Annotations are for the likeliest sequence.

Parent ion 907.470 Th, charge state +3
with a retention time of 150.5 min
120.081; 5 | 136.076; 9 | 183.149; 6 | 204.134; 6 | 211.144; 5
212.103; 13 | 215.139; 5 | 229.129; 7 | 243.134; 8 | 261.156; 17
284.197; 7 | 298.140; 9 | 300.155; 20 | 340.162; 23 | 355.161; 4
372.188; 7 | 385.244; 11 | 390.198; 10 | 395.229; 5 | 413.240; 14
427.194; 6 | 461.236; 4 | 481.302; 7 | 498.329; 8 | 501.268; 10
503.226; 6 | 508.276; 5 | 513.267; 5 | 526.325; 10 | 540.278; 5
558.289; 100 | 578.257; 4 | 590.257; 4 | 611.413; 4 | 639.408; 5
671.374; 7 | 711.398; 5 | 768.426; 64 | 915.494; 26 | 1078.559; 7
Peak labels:
Imm-F 120.081
Imm-Y 136.076
internal PL-CO 183.149
y1 204.134
internal PL 211.144
internal PN 212.103
a2 215.139
b2 243.134
y2 261.156
internal GLL 284.197
internal PAE 298.140
b3 300.155
internal PNQ 340.162
internal PAEG 355.161
y3-H2O 372.188
a4 385.244
y3 390.198
b4-H2O 395.229
b4 413.240
internal SPNQ 427.194
y4 461.236
a5 498.329
internal PNQY 503.226
internal PLPAE 508.276
b5 526.325
y5-H2O 540.278
y5 558.289
a6 611.413
b6 639.408
y6 671.374
y7 768.426
y8 915.494
y9 1078.559
ID: LEGLLLGYGSNVSPNQYFPLPAEGK(+57.02) - 60%; else LEGLLLGYGSNVSPNQYFPLPAE(+57.02)GK - 10%
The fragments leave the site open.
Precursor neutral mass: 2719.388 Da

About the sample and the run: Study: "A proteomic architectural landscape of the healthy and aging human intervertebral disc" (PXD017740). The sample was taken from Homo sapiens. Experimental condition: material: intervertebral disc; extract: 4M guanidine hydrochloride extract, tryptic peptides; fraction: high pH reversed-phase fraction 2. The proteins had been digested by trypsin. Instrument and fragmentation method: Orbitrap Fusion Lumos, HCD.